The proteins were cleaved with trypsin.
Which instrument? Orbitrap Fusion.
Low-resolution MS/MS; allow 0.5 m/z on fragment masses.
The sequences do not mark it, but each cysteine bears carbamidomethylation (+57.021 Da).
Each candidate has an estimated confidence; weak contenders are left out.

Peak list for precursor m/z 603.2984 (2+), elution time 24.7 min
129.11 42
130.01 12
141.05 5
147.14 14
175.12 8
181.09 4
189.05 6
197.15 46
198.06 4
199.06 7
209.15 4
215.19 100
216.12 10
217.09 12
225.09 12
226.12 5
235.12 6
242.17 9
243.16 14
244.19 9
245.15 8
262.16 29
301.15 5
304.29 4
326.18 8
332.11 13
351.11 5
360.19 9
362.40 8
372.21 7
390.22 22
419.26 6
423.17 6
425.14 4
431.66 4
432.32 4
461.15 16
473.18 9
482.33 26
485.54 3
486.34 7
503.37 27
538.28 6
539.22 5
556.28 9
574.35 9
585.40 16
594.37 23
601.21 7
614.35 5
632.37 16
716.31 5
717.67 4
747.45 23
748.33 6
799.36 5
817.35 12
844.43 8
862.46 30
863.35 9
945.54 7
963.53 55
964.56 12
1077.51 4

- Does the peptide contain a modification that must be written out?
  Nope.

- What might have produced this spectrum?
  ELTDDELKDK, probability 99%

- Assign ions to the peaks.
  129.11 (y(1)-H2O), 147.14 (y(1)), 215.19 (a(2)), 225.09 (b(2)-H2O), 243.16 (b(2)), 262.16 (y(2)), 326.18 (b(3)-H2O), 372.21 (y(3)-H2O), 390.22 (y(3)), 431.66 (y(7)(2+)), 482.33 (y(8)(2+)), 486.34 (y(4)-NH3), 503.37 (y(4)), 556.28 (b(5)-H2O), 574.35 (b(5)), 594.37 (parent-H2O(2+)), 614.35 (y(5)-H2O), 632.37 (y(5)), 747.45 (y(6)), 748.33 (y(6) iso1), 799.36 (b(7)-NH3), 844.43 (y(7)-H2O), 862.46 (y(7)), 863.35 (y(7) iso1), 945.54 (y(8)-H2O), 963.53 (y(8)), 964.56 (y(8) iso1)

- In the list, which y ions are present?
  y1, y2, y3, y4, y5, y6, y7 and y8.

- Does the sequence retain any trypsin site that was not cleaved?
  Cleavage was missed after K8, for a total of 1.